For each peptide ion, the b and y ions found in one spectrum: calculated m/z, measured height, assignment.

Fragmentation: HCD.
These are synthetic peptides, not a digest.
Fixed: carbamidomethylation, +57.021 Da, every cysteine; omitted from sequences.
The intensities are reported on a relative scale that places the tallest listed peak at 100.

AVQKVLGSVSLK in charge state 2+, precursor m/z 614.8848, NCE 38
147.113	58 (y1)
171.113	46 (b2)
260.197	29 (y2)
299.171	34 (b3)
320.213	3 (b6 2+)
347.229	56 (y3)
427.266	7 (b4)
446.297	15 (y4)
465.803	5 (y9 2+)
526.335	35 (b5)
529.832	1 (y10 2+)
533.329	16 (y5)
579.366	2 (y11 2+)
590.351	78 (y6)
639.419	9 (b6)
696.440	4 (b7)
703.435	100 (y7)
783.472	7 (b8)
802.503	88 (y8)
882.541	2 (b9)
930.598	52 (y9)
969.573	3 (b10)
1058.657	15 (y10)

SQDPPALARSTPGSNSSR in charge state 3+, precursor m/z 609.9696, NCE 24
216.098	30 (b2)
331.125	22 (b3)
352.670	3 (y7 2+)
428.178	1 (b4)
524.760	1 (y10 2+)
560.279	2 (y11 2+)
562.788	3 (b11 2+)
596.267	1 (b6)
607.279	1 (y6)
616.821	2 (y12 2+)
652.339	1 (y13 2+)
700.866	12 (y14 2+)
704.332	5 (y7)
709.352	1 (b7)
749.392	100 (y15 2+)
806.906	90 (y16 2+)
1124.569	1 (b11)

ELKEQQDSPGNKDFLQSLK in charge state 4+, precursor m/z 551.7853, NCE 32
147.113	10 (y1)
243.134	1 (b2)
260.197	5 (y2)
294.689	1 (y5 2+)
347.229	11 (y3)
371.229	1 (b3)
416.231	21 (y11 3+)
445.242	2 (y12 3+)
475.287	11 (y4)
479.727	1 (b8 2+)
489.785	2 (y8 2+)
546.806	5 (y9 2+)
575.317	19 (y10 2+)
588.372	7 (y5)
623.843	100 (y11 2+)
654.669	9 (y17 3+)
667.359	26 (y12 2+)
692.364	1 (y18 3+)
724.873	17 (y13 2+)
735.440	9 (y6)
788.902	2 (y14 2+)
850.467	13 (y7)
871.416	1 (b7)
917.453	2 (y16 2+)
978.562	4 (y8)
1092.605	2 (y9)
1149.626	3 (y10)
1246.679	1 (y11)